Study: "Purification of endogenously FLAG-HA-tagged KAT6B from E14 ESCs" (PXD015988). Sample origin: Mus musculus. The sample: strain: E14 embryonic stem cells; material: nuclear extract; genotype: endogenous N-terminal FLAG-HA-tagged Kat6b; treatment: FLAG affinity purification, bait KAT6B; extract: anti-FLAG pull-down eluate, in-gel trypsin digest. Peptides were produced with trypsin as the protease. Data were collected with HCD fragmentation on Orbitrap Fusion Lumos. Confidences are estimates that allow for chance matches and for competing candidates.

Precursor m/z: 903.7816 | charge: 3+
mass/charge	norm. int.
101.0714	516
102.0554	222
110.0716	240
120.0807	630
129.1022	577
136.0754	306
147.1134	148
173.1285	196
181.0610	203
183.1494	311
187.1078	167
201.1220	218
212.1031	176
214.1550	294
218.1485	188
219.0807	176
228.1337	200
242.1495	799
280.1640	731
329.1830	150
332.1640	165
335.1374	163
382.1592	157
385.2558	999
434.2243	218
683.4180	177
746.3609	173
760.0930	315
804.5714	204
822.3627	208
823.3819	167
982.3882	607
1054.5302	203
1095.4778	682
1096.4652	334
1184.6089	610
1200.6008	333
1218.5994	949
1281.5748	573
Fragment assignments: 147.1134 y1; 218.1485 y2; 434.2243 y4; 822.3627 y7; 982.3882 y8; 1095.4778 y9; 1281.5748 y11; 746.3609 y13^2+; 201.1220 b2; 1218.5994 b10; 129.1022 y1-H2O; 329.1830 y3-H2O; 1200.6008 b10-H2O; 173.1285 a2; 187.1078 int SV; 101.0714 imm Q; 102.0554 imm E; 110.0716 imm H; 120.0807 imm F; 136.0754 imm Y
Possible sequences:
1. LSLLEHFYSQPLSVLC(+57.02)C(+57.02)DLSEAK (probable)
Chemical formula: C120H189N29O38S2; Explained intensity: 53%; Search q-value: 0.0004; From protein: Origin recognition complex subunit 3 (Orc3, Q9JK30); Position in protein: 336-358; Observed mass: 2708.323 Da